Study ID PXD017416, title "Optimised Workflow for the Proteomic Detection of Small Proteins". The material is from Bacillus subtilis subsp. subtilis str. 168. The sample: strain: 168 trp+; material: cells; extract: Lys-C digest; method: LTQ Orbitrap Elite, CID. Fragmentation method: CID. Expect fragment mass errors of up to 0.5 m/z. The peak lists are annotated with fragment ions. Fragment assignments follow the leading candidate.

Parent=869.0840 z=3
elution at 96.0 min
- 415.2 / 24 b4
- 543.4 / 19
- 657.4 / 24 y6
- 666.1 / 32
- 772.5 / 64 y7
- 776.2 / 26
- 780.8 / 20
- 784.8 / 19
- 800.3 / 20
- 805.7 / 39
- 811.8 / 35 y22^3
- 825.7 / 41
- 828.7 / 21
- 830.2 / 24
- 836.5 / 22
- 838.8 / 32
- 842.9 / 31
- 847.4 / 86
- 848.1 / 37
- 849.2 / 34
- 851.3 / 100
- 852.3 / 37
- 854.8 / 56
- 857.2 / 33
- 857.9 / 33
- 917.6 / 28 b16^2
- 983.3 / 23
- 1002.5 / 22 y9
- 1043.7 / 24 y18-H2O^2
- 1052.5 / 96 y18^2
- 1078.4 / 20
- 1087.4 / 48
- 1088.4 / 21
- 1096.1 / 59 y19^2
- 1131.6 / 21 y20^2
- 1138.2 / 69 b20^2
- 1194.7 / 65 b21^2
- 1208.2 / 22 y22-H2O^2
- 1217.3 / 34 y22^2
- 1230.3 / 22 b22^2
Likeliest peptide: [Carbamyl]-EGNASPFQNKQEETETDLNVLAK
Reliability: 0.75
Observed mass: 2604.230 Da